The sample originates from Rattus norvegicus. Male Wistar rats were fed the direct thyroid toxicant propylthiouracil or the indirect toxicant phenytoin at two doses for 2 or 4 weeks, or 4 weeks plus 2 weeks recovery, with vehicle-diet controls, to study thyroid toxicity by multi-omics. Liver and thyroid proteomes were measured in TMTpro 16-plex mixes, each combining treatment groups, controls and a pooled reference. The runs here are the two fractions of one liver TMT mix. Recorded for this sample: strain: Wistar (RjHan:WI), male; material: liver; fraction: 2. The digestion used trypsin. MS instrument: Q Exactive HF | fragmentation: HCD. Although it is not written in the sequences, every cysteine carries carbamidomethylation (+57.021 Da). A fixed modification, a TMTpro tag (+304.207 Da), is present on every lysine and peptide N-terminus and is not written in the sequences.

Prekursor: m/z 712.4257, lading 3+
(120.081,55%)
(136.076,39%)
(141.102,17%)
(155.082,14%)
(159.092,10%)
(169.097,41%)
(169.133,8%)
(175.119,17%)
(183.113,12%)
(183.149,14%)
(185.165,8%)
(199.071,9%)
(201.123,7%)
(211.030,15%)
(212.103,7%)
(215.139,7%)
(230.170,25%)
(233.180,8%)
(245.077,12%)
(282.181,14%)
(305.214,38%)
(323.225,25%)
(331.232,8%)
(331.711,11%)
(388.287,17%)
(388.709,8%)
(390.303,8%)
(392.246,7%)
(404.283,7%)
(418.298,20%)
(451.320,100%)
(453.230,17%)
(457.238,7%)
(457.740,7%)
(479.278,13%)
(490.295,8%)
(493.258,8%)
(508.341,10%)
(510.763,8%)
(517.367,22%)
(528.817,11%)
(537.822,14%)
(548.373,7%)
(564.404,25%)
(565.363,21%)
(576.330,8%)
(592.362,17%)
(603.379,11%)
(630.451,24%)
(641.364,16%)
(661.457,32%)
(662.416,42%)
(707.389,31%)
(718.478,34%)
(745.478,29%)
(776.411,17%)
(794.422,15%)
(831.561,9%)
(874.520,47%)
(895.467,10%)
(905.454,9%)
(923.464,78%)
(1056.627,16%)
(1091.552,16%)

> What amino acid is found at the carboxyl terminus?
K = lysine.

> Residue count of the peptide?
Residue count: 16.

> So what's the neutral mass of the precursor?
Result 2134.255 Da; calc: (m/z − 1.00728) × 3.

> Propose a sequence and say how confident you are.
LVLDEVTLAGSAPGGK [very high]

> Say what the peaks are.
451.320: y1 | 508.341: y2 | 565.363: y3 | 662.416: y4 | 331.711: y4++ | 418.298: b1 | 517.367: b2 | 630.451: b3 | 745.478: b4 | 874.520: b5 | 1056.627: b7-H2O | 390.303: a1 | 212.103: int(PGG) | 305.214: tag ion

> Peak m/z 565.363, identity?
m/z 565.363 is labelled y3, which refers to the last 3 residues (GGK), charge 1+.

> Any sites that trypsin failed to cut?
No, none.

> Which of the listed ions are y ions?
y1, y2, y3 and y4.

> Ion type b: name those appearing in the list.
b1, b2, b3, b4 and b5.